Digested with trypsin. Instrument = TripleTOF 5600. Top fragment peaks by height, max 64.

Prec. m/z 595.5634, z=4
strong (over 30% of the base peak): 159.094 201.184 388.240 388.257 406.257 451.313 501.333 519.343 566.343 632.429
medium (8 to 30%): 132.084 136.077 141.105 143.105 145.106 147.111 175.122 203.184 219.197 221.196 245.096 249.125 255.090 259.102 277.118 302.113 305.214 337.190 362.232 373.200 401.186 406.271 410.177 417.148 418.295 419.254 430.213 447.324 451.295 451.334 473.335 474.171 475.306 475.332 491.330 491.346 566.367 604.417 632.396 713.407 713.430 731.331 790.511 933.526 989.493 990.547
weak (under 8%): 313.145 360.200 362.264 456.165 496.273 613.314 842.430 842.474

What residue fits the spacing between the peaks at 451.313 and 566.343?
Observed 115.030, residue mass 115.027, matched to aspartate (D).

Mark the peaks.
mz,ion
519.343,b2
632.429,b3
406.257,b1
451.313,y1
566.343,y2
501.333,b2-H2O
713.407,y3
491.346,a2
990.547,b6
933.526,b5
302.113,int(GPM(ox))

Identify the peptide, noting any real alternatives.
{"(itraq8)-TIIWN(deam)GPM(ox)GVFEFDK(itraq8)": "98%"}

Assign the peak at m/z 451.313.
The m/z 451.313 peak is y1, meaning the last residue (K), charge 1+.